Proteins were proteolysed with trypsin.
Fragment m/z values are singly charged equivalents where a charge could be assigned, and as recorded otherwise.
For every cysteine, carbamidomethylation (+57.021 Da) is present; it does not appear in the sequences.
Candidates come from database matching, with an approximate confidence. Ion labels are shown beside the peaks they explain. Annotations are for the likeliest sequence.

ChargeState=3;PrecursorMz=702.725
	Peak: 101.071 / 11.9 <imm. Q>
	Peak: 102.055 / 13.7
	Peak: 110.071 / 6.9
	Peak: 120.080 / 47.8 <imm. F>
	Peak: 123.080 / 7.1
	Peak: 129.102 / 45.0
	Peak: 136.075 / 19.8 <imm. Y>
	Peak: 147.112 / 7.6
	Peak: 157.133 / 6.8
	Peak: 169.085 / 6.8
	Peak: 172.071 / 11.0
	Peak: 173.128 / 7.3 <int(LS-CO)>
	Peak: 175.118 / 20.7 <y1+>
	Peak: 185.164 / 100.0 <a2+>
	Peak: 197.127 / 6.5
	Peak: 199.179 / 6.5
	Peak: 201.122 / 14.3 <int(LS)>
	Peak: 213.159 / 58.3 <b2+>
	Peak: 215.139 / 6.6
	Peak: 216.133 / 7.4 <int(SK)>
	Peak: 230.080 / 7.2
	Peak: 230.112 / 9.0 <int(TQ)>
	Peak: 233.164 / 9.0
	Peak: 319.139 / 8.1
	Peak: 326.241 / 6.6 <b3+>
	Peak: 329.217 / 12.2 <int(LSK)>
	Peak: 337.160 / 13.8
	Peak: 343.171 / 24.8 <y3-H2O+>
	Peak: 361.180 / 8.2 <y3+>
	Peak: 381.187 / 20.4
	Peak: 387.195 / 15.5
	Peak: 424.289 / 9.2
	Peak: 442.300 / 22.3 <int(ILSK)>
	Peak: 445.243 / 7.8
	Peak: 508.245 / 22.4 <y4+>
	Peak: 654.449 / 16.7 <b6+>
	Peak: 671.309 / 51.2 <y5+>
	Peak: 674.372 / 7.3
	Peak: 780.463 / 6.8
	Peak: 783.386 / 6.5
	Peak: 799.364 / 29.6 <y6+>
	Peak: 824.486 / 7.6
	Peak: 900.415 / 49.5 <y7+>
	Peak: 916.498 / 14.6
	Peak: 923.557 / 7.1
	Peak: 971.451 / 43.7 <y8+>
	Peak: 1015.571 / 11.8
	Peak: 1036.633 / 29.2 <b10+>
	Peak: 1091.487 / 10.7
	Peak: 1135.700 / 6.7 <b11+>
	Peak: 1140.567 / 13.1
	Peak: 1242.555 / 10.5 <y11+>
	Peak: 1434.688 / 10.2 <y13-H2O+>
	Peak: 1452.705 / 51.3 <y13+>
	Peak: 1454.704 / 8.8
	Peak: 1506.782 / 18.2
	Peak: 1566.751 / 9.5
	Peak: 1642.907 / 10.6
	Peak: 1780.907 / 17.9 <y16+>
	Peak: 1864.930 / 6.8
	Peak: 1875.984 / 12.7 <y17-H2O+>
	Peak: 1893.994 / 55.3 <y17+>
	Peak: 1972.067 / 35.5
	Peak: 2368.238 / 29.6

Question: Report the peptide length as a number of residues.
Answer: 19 residues long.

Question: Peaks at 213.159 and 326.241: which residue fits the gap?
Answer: The gap amounts to 113.082; the matching residue is leucine or isoleucine (L/I) at residue mass 113.084.

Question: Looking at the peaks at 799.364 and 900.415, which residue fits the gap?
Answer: The match is threonine (T): gap 101.051, residue mass 101.048.

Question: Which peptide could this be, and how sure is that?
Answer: {"VILSKLPIGDVATQYFADR": 0.99}